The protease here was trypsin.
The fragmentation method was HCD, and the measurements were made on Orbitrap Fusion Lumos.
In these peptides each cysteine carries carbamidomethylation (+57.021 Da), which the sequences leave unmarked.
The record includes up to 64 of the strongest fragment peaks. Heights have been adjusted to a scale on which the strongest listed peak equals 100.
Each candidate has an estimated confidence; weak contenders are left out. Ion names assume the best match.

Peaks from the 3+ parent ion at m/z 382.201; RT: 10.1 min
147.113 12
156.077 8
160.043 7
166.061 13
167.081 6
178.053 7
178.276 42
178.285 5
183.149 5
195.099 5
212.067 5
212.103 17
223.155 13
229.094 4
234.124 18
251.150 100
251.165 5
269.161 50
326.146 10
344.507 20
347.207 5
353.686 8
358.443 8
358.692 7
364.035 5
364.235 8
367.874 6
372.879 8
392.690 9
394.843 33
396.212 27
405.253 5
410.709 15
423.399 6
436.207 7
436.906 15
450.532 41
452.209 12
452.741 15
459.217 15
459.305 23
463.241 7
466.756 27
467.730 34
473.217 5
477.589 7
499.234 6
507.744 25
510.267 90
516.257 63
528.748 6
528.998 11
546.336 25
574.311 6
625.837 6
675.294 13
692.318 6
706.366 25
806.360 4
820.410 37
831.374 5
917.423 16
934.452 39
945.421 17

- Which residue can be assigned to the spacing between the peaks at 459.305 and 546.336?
  The gap amounts to 87.031; the matching residue is serine (S) at residue mass 87.032.

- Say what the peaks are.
  147.11 (y1+), 459.31 (y4+), 546.34 (y5+), 706.37 (y6+), 353.69 (y6++), 820.41 (y7+), 410.71 (y7++), 934.45 (y8+), 467.73 (y8++), 516.26 (y9++), 344.51 (y9+++), 917.42 (y8-NH3+), 459.22 (y8-NH3++), 507.74 (y9-NH3++), 183.15 (a2+), 326.15 (internal PNN)

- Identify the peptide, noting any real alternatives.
  IPNNCSGVRK (prob. 0.99)